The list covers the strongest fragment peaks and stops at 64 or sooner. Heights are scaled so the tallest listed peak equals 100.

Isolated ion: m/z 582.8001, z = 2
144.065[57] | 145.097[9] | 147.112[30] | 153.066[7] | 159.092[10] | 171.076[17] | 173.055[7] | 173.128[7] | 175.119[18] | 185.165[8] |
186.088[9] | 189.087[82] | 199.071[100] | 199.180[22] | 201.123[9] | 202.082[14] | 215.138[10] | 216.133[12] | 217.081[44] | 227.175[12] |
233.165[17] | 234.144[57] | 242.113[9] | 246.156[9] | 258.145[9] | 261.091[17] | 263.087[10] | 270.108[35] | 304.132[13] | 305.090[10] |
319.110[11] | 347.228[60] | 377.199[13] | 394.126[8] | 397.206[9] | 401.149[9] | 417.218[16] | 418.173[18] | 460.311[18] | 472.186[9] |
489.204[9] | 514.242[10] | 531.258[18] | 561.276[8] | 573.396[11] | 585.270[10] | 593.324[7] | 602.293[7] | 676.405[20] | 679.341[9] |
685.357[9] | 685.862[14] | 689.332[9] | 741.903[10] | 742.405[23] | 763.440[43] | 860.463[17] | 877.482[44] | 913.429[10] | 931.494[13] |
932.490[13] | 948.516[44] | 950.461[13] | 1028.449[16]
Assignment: DTANSCLIISK [firm]
PTMs: none
Elemental formula: C48H85N13O18S
Precursor error: +0.0 ppm
Share of listed intensity explained: 62%
Cleavages seen: 9 of 10
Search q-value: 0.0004
Neutral mass: 1163.586 Da
Matched peaks: y1 = 147.112, internal IS-28 = 173.128, internal AN = 186.088, a2 = 189.087, b2-18 = 199.071, internal LI-28 = 199.180, internal IS = 201.123, internal NS = 202.082, y2-18 = 216.133, b2 = 217.081, internal LI = 227.175, y2 = 234.144, b3-18 = 270.108, internal SCL = 304.132, internal NSC = 305.090, y3 = 347.228, internal SCLI = 417.218, internal NSCL = 418.173, y4 = 460.311, y5 = 573.396, y6 = 676.405, y7 = 763.440, y8 = 877.482, y9-17 = 931.494, y9-17 isotope = 932.490, y9 = 948.516

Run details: Organism of origin: Rattus norvegicus. Sample conditions: material: beta cell line (insulinoma cells); extract: anti-FLAG co-immunoprecipitate, on-bead tryptic digest. The digestion used trypsin. Which instrument and fragmentation? Q Exactive and HCD.